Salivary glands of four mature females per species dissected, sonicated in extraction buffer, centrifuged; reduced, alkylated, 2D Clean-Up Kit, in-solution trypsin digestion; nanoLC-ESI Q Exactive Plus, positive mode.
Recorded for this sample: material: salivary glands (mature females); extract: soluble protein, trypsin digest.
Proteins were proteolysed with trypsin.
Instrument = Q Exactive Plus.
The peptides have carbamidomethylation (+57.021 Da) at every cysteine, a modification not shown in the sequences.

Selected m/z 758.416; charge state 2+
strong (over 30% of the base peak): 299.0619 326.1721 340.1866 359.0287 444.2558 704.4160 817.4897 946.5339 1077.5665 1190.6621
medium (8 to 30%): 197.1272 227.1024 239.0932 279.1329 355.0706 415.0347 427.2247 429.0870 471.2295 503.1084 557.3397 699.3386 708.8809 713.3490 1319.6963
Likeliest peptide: VPELMEIFLPATR
Est. probability: 0.99
Calculated mass: 1514.8167 Da
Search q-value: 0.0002
Neutral mass: 1514.817 Da
Residues whose order the peaks leave open: P10-R13
Matched peaks: 197.1272 -> b_2, 227.1024 -> internal-PE, 326.1721 -> b_3, 340.1866 -> internal-PEL, 427.2247 -> y_4-NH3, 444.2558 -> y_4, 471.2295 -> internal-PELM, 557.3397 -> y_5, 699.3386 -> b_6, 704.4160 -> y_6, 708.8809 -> y_12++, 713.3490 -> internal-PELMEI, 817.4897 -> y_7, 946.5339 -> y_8, 1077.5665 -> y_9, 1190.6621 -> y_10, 1319.6963 -> y_11